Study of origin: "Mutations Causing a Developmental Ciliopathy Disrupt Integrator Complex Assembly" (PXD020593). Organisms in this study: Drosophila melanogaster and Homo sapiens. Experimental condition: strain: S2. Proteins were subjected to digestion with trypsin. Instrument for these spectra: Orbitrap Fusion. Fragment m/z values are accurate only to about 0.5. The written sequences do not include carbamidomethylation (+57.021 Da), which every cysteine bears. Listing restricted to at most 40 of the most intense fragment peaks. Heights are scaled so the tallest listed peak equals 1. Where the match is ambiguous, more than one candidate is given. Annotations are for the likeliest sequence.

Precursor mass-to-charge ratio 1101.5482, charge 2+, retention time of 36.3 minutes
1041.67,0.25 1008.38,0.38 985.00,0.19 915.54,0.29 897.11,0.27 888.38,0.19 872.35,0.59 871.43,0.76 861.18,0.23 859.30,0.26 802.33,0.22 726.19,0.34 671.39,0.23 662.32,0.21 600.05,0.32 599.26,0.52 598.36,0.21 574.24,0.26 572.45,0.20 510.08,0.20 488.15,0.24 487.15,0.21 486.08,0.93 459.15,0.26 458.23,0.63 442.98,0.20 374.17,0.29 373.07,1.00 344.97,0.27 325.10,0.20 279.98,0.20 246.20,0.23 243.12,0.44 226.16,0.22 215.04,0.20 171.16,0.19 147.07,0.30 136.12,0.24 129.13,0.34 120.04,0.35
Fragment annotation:
y1: 147.07
y2: 246.20
y4: 459.15
y5: 574.24
y8: 871.43
y9: 1008.38
y12 2+: 671.39
y14 2+: 802.33
y15 2+: 859.30
y16 2+: 915.54
b2: 226.16
b3: 373.07
b4: 486.08
b5: 599.26
b7: 861.18
y12-H2O 2+: 662.32
a3: 344.97
imm. F: 120.04
b3 iso1: 374.17
b4 iso1: 487.15
Suggested sequence: [Gln->pyro-Glu]-QNFLLFDMTTHPLSDNVVK, 99%
Mods: cyclisation to pyroglutamate on the N-terminus
Elemental formula: C100H152N24O30S
Precursor mass error: -0.4 ppm
Matched intensity: 57%
Backbone bonds with an ion: 11 of 18
Measured neutral mass: 2201.082 Da
Stretches of unproven order: Q1-N2, F6-D7, M8-T10, P12-S14, N16-V17